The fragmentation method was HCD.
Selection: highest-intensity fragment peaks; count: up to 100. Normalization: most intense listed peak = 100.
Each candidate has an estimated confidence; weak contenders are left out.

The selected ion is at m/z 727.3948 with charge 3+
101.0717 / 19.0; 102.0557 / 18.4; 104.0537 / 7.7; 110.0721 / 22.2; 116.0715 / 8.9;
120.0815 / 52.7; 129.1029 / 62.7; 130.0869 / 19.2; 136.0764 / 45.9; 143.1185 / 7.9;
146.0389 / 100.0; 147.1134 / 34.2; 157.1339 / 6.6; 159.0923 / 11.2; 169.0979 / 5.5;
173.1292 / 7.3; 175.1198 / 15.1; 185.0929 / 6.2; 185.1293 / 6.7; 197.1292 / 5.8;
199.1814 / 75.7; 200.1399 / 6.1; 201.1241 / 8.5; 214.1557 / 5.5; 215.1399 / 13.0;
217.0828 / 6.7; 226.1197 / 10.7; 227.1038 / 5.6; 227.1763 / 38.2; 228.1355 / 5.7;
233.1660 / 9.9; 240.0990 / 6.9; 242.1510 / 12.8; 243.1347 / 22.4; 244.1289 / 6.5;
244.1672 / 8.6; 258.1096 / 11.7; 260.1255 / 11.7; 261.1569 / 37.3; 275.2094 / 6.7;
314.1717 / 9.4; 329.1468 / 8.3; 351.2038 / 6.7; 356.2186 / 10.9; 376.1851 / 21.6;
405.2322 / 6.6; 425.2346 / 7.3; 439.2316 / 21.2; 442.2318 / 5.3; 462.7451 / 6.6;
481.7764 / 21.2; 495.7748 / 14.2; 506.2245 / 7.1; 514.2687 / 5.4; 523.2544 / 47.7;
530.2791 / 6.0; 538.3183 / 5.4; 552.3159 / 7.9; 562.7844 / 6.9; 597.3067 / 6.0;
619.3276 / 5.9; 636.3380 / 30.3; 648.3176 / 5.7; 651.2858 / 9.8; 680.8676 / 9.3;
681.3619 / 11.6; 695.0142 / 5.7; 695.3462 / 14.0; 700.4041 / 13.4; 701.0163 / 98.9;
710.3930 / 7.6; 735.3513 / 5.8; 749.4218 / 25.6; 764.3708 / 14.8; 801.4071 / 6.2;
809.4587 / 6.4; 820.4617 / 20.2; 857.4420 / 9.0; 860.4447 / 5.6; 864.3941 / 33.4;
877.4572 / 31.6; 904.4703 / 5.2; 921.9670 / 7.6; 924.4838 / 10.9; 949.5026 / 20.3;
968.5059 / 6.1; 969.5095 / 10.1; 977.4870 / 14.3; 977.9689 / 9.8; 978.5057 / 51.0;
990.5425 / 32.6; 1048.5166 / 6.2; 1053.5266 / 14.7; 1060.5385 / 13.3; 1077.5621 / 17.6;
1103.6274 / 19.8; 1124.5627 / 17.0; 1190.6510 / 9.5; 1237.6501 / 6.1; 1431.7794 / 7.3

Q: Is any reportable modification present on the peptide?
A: Negative.

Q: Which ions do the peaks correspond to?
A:
y1 147.1134
y2 261.1569
y3 376.1851
y4 523.2544
y5 636.3380
y6 749.4218
y7 820.4617
y8 949.5026
y9 1077.5621
y10 1190.6510
b2 227.1763
b3 356.2186
b7 877.4572
b7^2+ 439.2316
b8 990.5425
b8^2+ 495.7748
b9 1103.6274
b9^2+ 552.3159
b11^2+ 680.8676
y1-H2O 129.1029
y1-NH3 130.0869
y2-NH3 244.1289
y4-NH3 506.2245
y9-NH3 1060.5385
y9-H2O^2+ 530.2791
y15-NH3^2+ 904.4703
y16-H2O^2+ 968.5059
a2 199.1814
AL-CO internal 157.1339
AL internal 185.1293
QL-CO internal 214.1557
LE-CO internal 215.1399
EQ-H2O internal 240.0990
QL internal 242.1510
LE internal 243.1347
EQ internal 258.1096
EAL internal 314.1717
QEA internal 329.1468
IQEA internal 442.2318
immonium Q 101.0717
immonium E 102.0557
immonium H 110.0721
immonium F 120.0815

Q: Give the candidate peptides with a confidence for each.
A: LLEQQHQLIQEALIFDNK, probability 99%

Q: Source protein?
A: Alpha-actinin-4 (ACTN4, O43707), residues 706 to 723.

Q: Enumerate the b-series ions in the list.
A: b2, b3, b7, b8, b9 and b11.

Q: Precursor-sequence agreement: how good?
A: Calculation gives m/z 727.3952, hence an error of -0.5 ppm.

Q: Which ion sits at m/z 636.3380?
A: The ion observed at m/z 636.3380 is y5. It represents the last 5 residues (IFDNK), charge 1+.